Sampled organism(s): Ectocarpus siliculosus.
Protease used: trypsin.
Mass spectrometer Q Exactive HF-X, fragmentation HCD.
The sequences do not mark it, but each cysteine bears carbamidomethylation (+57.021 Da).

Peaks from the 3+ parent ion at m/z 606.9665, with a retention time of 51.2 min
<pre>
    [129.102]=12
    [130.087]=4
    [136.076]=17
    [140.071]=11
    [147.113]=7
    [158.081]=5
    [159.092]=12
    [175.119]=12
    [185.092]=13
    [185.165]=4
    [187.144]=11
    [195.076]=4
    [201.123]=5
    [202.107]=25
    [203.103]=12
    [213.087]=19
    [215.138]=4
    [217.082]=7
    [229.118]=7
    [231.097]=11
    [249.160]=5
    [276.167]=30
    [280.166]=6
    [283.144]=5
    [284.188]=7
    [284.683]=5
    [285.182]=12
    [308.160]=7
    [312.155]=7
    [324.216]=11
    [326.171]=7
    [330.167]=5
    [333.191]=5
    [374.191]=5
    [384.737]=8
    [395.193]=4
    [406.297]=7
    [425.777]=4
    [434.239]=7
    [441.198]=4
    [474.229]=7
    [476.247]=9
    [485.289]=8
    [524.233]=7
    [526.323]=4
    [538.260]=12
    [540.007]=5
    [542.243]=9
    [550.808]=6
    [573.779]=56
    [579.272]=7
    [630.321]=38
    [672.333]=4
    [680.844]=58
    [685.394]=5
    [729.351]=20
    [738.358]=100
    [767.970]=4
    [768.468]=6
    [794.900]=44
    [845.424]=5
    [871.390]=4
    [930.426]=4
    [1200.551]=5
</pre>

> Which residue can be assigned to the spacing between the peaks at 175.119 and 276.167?
Difference 101.048, in line with threonine (T) (residue mass 101.048).

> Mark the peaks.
{"y1+": 175.12, "y2+": 276.17, "y4+": 476.25, "y6++": 374.19, "y8++": 474.23, "y9++": 538.26, "y10++": 573.78, "y11++": 630.32, "y12++": 680.84, "y13++": 738.36, "y14++": 794.90, "y15++": 845.42, "b2+": 231.10, "b12++": 672.33, "y8-NH3+": 930.43, "b2-H2O+": 213.09, "b3-H2O+": 326.17, "b4-H2O+": 441.20, "b5-H2O+": 542.24, "a2+": 203.10, "int TI-CO": 187.14, "int ID-CO": 201.12, "int TI": 215.14, "int DT": 217.08, "int ID": 229.12, "int TID-H2O": 312.16, "int TID": 330.17}

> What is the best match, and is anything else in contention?
ETIDTLAQAERDAETR
Confidence in the match: secure